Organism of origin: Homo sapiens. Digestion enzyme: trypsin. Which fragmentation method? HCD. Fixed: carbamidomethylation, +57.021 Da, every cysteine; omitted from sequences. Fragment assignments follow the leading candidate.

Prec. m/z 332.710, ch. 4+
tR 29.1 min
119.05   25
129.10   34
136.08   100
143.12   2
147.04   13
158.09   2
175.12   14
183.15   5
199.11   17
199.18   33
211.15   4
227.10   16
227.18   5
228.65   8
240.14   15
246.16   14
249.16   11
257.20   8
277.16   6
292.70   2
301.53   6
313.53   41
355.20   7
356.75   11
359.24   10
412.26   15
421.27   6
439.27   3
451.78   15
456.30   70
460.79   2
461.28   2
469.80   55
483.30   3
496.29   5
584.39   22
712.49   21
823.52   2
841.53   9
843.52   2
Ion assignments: 175.12 [y1] | 246.16 [y2] | 359.24 [y3] | 456.30 [y4] | 228.65 [y4 2+] | 584.39 [y5] | 292.70 [y5 2+] | 712.49 [y6] | 356.75 [y6 2+] | 841.53 [y7] | 421.27 [y7 2+] | 469.80 [y8 2+] | 313.53 [y8 3+] | 277.16 [b2] | 158.09 [y1-NH3] | 439.27 [y4-NH3] | 823.52 [y7-H2O] | 412.26 [y7-H2O 2+] | 460.79 [y8-H2O 2+] | 461.28 [y8-NH3 2+] | 249.16 [a2] | 183.15 [int(LP-CO)] | 199.11 [int(PE-CO)] | 199.18 [int(LL-CO)] | 211.15 [int(LP)] | 227.10 [int(PE)] | 227.18 [int(LL)] | 257.20 [int(KK)] | 355.20 [int(PEK)] | 483.30 [int(PEKK)] | 136.08 [Y immonium]
Top candidate: YLLPEKKPLAR
Posterior probability: 99%
Elemental formula: C63H106N16O15
Bonds covered: 9 of 10
Protein match: Ankyrin repeat domain-containing protein 55 (ANKRD55, Q3KP44)
Protein positions: 416-426
Protein's organism: Homo sapiens
Residues whose order the peaks leave open: Y1-L2